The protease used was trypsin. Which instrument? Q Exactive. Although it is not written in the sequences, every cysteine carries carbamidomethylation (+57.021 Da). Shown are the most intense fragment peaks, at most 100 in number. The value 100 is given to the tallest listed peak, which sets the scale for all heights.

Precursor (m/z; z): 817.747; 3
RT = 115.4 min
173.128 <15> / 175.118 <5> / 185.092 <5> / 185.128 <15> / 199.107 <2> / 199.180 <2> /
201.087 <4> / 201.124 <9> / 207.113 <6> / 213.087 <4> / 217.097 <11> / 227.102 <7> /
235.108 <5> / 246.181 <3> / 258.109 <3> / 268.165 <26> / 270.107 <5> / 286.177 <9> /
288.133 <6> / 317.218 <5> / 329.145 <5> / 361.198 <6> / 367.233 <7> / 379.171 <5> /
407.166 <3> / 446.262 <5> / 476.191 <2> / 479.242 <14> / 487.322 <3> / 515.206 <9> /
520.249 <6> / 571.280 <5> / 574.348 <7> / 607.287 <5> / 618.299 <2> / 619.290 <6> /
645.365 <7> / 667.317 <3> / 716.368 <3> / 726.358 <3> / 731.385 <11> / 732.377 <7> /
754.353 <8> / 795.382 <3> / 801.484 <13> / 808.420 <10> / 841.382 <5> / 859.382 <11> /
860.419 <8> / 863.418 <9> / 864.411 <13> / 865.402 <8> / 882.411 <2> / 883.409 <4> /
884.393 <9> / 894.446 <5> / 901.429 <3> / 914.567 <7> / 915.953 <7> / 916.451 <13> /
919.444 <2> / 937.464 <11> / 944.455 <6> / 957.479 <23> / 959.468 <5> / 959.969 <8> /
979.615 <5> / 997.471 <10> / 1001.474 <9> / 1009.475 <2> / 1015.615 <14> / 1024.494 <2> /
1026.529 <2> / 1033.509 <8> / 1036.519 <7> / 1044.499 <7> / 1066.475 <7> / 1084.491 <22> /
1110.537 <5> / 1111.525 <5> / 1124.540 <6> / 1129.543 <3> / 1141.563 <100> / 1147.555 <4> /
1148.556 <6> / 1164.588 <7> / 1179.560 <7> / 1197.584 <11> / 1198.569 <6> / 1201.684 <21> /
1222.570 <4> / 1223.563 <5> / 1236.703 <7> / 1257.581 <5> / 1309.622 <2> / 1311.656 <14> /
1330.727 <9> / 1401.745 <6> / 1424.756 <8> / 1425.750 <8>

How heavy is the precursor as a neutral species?
In daltons, 2450.219, from (m/z − 1.00728) × 3.

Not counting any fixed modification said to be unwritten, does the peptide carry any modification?
Nope.

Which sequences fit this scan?
VGTSPNSTDPAGLIPSPELQEWR - 99%

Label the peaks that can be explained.
175.118 is y1 | 361.198 is y2 | 618.299 is y4 | 731.385 is y5 | 860.419 is y6 | 957.479 is y7 | 479.242 is y7^2 | 1044.499 is y8 | 1141.563 is y9 | 571.280 is y9^2 | 1424.756 is y12 | 859.382 is b9 | 1084.491 is b12 | 1197.584 is b13 | 1124.540 is y9-NH3 | 841.382 is b9-H2O | 1066.475 is b12-H2O | 1179.560 is b13-H2O | 515.206 is int(PNSTD) | 1425.750 is y12 isotope

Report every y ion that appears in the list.
y1, y2, y4, y5, y6, y7, y8, y9 and y12.